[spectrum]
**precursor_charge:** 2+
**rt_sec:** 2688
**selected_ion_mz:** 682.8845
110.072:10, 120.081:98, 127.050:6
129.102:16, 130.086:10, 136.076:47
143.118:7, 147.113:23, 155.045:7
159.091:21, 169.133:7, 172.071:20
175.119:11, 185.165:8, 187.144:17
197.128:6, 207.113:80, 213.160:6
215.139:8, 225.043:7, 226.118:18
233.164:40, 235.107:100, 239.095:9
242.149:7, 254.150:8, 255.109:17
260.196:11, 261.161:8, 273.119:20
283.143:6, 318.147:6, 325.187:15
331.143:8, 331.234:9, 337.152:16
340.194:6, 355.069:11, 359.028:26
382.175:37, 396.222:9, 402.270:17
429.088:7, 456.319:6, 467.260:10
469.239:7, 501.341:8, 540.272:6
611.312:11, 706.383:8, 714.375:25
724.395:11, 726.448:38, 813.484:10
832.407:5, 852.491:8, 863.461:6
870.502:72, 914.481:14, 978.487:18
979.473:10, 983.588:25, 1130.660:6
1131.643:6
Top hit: AYFIGSPQVAALK
Certainty: 99%
Runners-up: none found
Mods: none
Formula: C65H101N15O17
Calculated mass: 1363.7500 Da
Mass error: +3.3 ppm
Explained intensity: 64%
Backbone bonds with an ion: 10 of 12
Neutral mass: 1363.754 Da
Stretches of unproven order: A1-Y2, P7-Q8
Peak assignments:
immonium F	120.081
y1-H2O	129.102
y1-NH3	130.086
immonium Y	136.076
y1	147.113
a2	207.113
PQ internal	226.118
FI-CO internal	233.164
b2	235.107
VAA internal	242.149
y2	260.196
FI internal	261.161
PQV internal	325.187
y3	331.234
b3	382.175
PQVA internal	396.222
y4	402.270
PQVAA internal	467.260
y5	501.341
y7	726.448
y8	813.484
y9-H2O	852.491
y9	870.502
y10	983.588
y11	1130.660

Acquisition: enzyme=trypsin. The mass spectrometer used was Q Exactive, with HCD as the fragmentation method.